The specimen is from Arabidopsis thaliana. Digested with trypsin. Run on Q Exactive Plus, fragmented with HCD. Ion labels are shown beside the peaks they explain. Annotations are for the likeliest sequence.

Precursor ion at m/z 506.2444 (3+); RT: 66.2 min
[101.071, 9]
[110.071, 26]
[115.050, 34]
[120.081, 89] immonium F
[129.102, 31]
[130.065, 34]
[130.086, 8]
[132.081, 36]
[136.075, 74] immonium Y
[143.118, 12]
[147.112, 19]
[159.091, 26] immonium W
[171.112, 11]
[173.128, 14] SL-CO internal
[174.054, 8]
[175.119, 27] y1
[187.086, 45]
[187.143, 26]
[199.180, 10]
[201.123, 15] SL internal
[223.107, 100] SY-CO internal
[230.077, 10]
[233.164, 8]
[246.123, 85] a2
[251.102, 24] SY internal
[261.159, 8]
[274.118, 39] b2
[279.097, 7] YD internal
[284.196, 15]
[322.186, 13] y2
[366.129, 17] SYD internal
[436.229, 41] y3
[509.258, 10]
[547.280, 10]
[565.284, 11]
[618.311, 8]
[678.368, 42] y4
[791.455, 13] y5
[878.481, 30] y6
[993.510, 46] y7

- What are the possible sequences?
  SWSYDSLK(gg)NFR (confidence 0.99)

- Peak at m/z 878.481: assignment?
  The ion observed at m/z 878.481 is y6. It represents the last 6 residues (SLKNFR), charge 1+.